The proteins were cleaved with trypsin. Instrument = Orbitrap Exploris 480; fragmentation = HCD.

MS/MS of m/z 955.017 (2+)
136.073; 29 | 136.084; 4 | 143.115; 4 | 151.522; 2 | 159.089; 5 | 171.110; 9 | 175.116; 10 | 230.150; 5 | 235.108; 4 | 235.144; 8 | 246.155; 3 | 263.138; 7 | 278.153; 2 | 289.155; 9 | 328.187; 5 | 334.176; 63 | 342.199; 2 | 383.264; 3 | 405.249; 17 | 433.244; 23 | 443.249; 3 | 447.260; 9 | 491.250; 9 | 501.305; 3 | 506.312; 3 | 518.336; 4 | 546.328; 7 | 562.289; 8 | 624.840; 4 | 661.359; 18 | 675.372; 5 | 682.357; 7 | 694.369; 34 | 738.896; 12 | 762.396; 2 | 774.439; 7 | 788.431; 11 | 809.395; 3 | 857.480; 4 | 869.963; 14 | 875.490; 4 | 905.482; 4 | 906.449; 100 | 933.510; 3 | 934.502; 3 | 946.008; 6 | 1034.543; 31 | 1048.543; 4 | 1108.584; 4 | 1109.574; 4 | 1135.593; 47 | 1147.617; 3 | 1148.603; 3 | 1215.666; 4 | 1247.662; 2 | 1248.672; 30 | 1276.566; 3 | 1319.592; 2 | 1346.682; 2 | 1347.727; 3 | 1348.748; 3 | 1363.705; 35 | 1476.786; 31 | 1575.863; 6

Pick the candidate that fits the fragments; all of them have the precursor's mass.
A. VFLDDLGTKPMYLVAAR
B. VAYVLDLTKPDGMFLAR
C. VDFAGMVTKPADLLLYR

VAYVLDLTKPDGMFLAR, listed as B.

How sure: near certain, 99%
Peak labels:
- 175.116: y1 +R
- 246.155: y2 +A
- 506.312: y4 +FL
- 694.369: y6 +GM
- 809.395: y7 +D
- 906.449: y8 +P
- 1034.543: y9 +K
- 1135.593: y10 +T
- 1248.672: y11 +L
- 624.840: y11++
- 1363.705: y12 +D
- 682.357: y12++
- 1476.786: y13 +L
- 738.896: y13++
- 1575.863: y14 +V
- 788.431: y14++
- 869.963: y15++ +Y
- 905.482: y16++ +A
- 171.110: b2 +VA
- 334.176: b3 +Y
- 433.244: b4 +V
- 546.328: b5 +L
- 661.359: b6 +D
- 774.439: b7 +L
- 875.490: b8 +T
- 1215.666: b11 +KPD
- 1346.682: y12-NH3
- 857.480: b8-H2O
- 143.115: a2
- 405.249: a4
- 518.336: a5
- 946.008: p-H2O++
- 230.150: internal TK
- 235.108: internal AY
- 235.144: internal YV-CO
- 263.138: internal YV
- 328.187: internal VLD
- 342.199: internal LDL
- 443.249: internal LDLT
- 447.260: internal AYVL
- 491.250: internal YVLD
- 136.073: imm Y